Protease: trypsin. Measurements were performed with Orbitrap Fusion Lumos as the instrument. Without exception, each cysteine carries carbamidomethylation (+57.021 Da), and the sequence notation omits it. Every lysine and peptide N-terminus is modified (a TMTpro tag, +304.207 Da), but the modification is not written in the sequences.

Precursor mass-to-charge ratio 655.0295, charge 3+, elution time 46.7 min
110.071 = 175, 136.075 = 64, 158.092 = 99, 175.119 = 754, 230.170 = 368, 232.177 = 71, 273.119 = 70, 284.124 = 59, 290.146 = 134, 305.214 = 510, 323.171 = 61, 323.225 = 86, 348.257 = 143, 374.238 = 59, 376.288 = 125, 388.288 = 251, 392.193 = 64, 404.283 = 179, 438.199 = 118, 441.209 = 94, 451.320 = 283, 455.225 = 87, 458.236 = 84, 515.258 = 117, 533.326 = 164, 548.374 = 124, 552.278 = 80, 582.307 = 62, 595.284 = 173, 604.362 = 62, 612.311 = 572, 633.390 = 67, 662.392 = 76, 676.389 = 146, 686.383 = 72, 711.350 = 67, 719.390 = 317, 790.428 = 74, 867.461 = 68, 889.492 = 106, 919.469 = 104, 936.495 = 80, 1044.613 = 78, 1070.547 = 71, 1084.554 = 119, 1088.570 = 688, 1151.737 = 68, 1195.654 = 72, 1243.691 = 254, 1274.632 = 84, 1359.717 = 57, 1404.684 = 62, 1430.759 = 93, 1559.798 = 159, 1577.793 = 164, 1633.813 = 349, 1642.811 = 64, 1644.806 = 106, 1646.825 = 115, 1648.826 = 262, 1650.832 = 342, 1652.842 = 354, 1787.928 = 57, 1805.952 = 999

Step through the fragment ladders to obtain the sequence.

With a charge of 3+, the precursor at m/z 655.0295 amounts to 1962.067 Da as a neutral molecule.

y ladder from the C-terminus, baseline water + proton = 19.018:
y1 175.119: +156.101 = R
y2 290.146: +115.027 = D
y4 458.236: +168.090 = a gap that fits A + P (order open)
y5 515.258: +57.022 = G
y6 612.311: +97.053 = P
y7 1044.613: +432.302 = K(+304.21)
y? 1359.717: +315.104 = a gap that fits E + W (order open)
y? 1430.759: +71.042 = A
y? 1559.798: +129.039 = E
MH+ - last y ion: 403.28 = V with the terminal +304.21

b series (read from the N-terminus; start 1.007, a proton):
b1 404.283: +403.276 = V with the terminal +304.21
b2 533.326: +129.043 = E
b3 604.362: +71.036 = A
b4 719.390: +115.028 = D
b5 790.428: +71.038 = A
b6 919.469: +129.041 = E

Combined: VEADAEKPG[168.090 Da]DR. These steps give only the mass of each gap.

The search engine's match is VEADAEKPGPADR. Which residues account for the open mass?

PA accounts for the 168.090 gap (calc. 168.090).
Calculated mass 1962.067 Da; observed 1962.067 Da.

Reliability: near certain, 99%
Ion assignments: 158.092: y1-NH3; 175.119: y1; 273.119: y2-NH3; 284.124: int(PAD); 290.146: y2; 305.214: whole tag; 323.171: int(PGPA); 376.288: a1; 404.283: b1; 438.199: int(PGPAD); 441.209: y4-NH3; 458.236: y4; 515.258: y5; 533.326: b2; 595.284: y6-NH3; 604.362: b3; 612.311: y6; 633.390: int(AEK); 676.389: b7++; 719.390: b4; 790.428: b5; 919.469: b6; 1044.613: y7; 1359.717: y10; 1430.759: y11; 1559.798: y12